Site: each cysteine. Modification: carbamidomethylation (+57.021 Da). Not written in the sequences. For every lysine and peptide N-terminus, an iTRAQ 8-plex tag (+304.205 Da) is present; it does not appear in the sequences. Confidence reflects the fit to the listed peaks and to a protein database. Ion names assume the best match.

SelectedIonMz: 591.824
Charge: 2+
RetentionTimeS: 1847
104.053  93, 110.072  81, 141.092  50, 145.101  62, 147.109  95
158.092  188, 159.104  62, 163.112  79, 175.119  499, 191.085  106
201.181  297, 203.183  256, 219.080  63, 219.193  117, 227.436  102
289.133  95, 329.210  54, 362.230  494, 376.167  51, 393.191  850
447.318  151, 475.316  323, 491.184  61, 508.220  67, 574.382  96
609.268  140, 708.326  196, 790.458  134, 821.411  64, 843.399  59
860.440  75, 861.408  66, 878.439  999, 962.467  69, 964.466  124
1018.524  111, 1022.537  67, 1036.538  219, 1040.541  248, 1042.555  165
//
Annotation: 175.119: y1 +R, 393.191: y3 +SM, 508.220: y4 +D, 609.268: y5 +T, 708.326: y6 +V, 821.411: y7 +I, 362.230: b1 +G, 475.316: b2 +I, 574.382: b3 +V, 790.458: b5 +TD, 158.092: y1-NH3, 289.133: y2-NH3, 376.167: y3-NH3, 491.184: y4-NH3, 447.318: a2, 191.085: internal SM-CO, 219.080: internal SM, 104.053: M immonium
Assignment: GIVTDSMR - 99%
PTMs: only the fixed ones; Chemical formula: C42[13C]7H87N14[15N]O16S; Monoisotopic mass: 1181.6381 Da; Backbone bonds with an ion: 6 of 7; From protein: Nidogen-1 (NID1, A0A452FG20); Species: Capra hircus; Observed mass: 1181.633 Da; Order not fixed by the main ion series: S6-M7

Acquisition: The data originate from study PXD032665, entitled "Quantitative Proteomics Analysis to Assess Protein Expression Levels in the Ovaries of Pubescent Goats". Sample species: Capra hircus. Conditions of this sample: strain: Anhui white goat; material: ovary; itraq mix: prepubertal and pubertal ovaries. For digestion, trypsin was used. Recorded on Q Exactive HF.